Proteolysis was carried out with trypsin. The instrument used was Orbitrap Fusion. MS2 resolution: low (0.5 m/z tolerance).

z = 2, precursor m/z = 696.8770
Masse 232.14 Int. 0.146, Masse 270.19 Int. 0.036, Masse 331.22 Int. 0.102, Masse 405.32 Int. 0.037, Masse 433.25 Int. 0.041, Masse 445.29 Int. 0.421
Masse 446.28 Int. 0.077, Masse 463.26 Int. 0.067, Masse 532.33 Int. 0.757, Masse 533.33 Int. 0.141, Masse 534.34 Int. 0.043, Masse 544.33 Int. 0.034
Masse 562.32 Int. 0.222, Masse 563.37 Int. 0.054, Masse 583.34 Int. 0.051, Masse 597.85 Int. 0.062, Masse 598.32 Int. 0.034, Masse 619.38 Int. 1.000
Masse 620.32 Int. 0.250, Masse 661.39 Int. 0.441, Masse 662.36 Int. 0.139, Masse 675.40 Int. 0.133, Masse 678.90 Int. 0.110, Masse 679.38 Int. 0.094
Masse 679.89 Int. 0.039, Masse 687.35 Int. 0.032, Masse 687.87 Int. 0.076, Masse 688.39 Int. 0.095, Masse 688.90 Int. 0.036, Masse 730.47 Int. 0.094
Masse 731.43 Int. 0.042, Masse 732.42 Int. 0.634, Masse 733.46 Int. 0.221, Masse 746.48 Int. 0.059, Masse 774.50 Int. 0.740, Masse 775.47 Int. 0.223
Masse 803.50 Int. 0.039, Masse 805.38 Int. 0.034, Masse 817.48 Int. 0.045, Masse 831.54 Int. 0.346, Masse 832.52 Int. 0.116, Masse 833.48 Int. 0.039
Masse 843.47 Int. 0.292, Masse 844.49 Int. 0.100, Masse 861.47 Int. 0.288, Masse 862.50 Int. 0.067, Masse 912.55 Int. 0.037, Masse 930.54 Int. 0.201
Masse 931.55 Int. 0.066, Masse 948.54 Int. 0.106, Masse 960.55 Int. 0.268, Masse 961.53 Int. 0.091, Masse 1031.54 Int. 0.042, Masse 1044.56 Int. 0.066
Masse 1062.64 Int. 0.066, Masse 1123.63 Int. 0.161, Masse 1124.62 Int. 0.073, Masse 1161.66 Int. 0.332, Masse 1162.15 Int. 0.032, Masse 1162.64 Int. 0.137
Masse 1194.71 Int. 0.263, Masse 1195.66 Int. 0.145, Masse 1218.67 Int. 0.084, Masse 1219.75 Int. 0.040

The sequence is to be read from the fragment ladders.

Precursor m/z = 696.8770, charge = 2+, neutral mass = 1391.739 Da.

y series | from C-terminus | start H2O + H+ (19.018):
y2 232.14: +213.12 = a gap (could be G + R, or N + V, in either order)
y3 331.22: +99.08 = V
y4 445.29: +114.07 = N
y5 532.33: +87.04 = S
y6 619.38: +87.05 = S
y7 732.42: +113.04 = L/I
y8 831.54: +99.12 = V
y9 960.55: +129.01 = E
y10 1123.63: +163.08 = Y
y11 1194.71: +71.08 = A
End of the y ladder to MH+: 198.04 = a gap (could be P + T, or V + V, in either order)

Reading from the N-terminal end, the b series starts at a proton (1.007):
b(n) 270.19: +269.18 = a gap (could be L/I + R, in either order)
b(n) 433.25: +163.06 = Y
b(n) 562.32: +129.07 = E
b(n) 661.39: +99.07 = V
b(n) 774.50: +113.11 = L/I
b(n) 861.47: +86.97 = S
b(n) 948.54: +87.07 = S
b(n) 1062.64: +114.10 = N
b(n) 1161.66: +99.02 = V
b(n) 1218.67: +57.01 = G
MH+ less water exceeds the last b ion by 156.07, corresponding to R

Putting the steps together: {198.04}AYEVLSSNVGR. This is not a full sequence. Leu and Ile weigh the same, so both are written L.

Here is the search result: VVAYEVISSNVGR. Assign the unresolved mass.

VV weighs 198.137, for the gap of 198.04.
Calculated mass 1391.741 Da; observed 1391.739 Da.

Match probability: 99%
Identified fragments: y2 232.14, y3 331.22, y4 445.29, y5 532.33, y6 619.38, y7 732.42, y8 831.54, y9 960.55, y10 1123.63, y11 1194.71, y11++ 597.85, b3 270.19, b4 433.25, b5 562.32, b6 661.39, b7 774.50, b8 861.47, b9 948.54, b10 1062.64, b11 1161.66, b12 1218.67, b5-H2O 544.33, b8-H2O 843.47, b9-H2O 930.54, b10-H2O 1044.56, a4 405.32, a7 746.48, precursor-H2O++ 687.87, y4 isotope 446.28, y5 isotope 533.33, b5 isotope 563.37, y6 isotope 620.32, b6 isotope 662.36, y7 isotope 733.46, b7 isotope 775.47, y8 isotope 832.52, b8-H2O isotope 844.49, b8 isotope 862.50, y9 isotope 961.53, y10 isotope 1124.62, y11 isotope 1195.66, b12 isotope 1219.75